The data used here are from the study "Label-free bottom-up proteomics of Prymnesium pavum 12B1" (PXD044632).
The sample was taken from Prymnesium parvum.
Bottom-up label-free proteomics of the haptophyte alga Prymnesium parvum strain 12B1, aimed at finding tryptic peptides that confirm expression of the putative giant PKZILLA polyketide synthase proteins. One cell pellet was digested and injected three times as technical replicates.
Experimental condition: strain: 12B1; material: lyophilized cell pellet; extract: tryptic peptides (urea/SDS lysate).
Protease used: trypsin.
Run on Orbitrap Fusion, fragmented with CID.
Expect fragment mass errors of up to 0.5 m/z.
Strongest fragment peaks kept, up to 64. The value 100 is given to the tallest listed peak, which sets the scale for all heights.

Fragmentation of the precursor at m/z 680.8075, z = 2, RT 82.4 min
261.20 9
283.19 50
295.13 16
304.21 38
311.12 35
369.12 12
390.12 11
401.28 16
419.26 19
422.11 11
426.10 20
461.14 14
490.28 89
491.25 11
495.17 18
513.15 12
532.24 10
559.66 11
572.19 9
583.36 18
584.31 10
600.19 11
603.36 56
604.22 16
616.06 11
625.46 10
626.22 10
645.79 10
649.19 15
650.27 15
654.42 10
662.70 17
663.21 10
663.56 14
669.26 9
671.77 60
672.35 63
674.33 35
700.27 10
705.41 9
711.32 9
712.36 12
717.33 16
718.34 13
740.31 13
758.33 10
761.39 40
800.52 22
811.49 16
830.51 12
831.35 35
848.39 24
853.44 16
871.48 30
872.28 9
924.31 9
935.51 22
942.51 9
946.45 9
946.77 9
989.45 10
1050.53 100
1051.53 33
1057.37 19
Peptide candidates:
- FYDSSSALWER | 0.99
PTMs: none
Mass error: -6.7 ppm
Share of listed intensity explained: 57%
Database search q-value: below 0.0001
Protein match: Methyltransferase type 11 domain-containing protein (AB1Y20_020902, A0AB34JJX9)
Organism: Prymnesium parvum
Observed mass: 1359.600 Da
Order not shown by the fragments: F1-Y2, E10-R11
Fragment matches: 283.19 -> a(2), 304.21 -> y(2), 311.12 -> b(2), 426.10 -> b(3), 490.28 -> y(3), 491.25 -> y(3) 13C, 495.17 -> b(4)-H2O, 513.15 -> b(4), 600.19 -> b(5), 603.36 -> y(4), 604.22 -> y(4) 13C, 669.26 -> b(6)-H2O, 671.77 -> prec-H2O++, 674.33 -> y(5), 740.31 -> b(7)-H2O, 758.33 -> b(7), 761.39 -> y(6), 848.39 -> y(7), 853.44 -> b(8)-H2O, 871.48 -> b(8), 872.28 -> b(8) 13C, 935.51 -> y(8), 1050.53 -> y(9), 1051.53 -> y(9) 13C